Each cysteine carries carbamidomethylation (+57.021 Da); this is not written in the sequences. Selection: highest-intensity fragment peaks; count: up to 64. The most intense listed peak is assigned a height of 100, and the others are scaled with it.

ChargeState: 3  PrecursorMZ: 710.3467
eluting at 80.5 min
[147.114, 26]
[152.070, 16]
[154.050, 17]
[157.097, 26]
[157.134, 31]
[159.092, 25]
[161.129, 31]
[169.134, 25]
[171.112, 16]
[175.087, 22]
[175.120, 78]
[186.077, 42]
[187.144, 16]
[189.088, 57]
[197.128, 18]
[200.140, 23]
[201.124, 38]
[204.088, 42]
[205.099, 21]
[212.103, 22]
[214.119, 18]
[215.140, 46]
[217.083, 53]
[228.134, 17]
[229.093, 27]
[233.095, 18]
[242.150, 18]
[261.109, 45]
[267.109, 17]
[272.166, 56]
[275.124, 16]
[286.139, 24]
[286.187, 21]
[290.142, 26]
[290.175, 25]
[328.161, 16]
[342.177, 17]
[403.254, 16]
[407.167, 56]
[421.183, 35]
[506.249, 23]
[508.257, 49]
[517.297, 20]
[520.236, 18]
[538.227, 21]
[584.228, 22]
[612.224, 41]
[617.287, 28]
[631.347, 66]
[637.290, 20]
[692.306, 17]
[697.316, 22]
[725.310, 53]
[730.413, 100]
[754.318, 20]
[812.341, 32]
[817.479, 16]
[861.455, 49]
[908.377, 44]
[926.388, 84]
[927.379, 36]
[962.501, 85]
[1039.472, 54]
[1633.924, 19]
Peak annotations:
- 147.11: y1
- 189.09: a2
- 217.08: b2
- 290.18: y2
- 328.16: int(VNN)
- 342.18: int(NNI)
- 403.25: y3
- 517.30: y4
- 520.24: b9^2
- 612.22: b5
- 631.35: y5
- 697.32: a6
- 725.31: b6
- 730.41: y6
- 812.34: b7
- 861.46: y7
- 908.38: b8-H2O
- 926.39: b8
- 962.50: y8
- 1039.47: b9
Candidate: SEEEHLSNLQTMVNNIE[Methyl]K
Certainty: strong, 85%
Modified residues: methylation on E17 | Elemental formula: C88H145N25O34S | Matched intensity: 42% | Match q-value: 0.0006 | Organism: Kuenenia stuttgartiensis | Observed mass: 2128.018 Da | Stretches of unproven order: S1-E2, E3-H5

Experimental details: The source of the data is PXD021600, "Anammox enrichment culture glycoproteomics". Organisms in this study: Candidatus Kuenenia stuttgartensis and Candidatus Brocadia sapporoensis. The sample: material: enrichment culture biomass. Proteins were proteolysed with trypsin. Spectra were acquired by HCD fragmentation; the instrument was Q Exactive.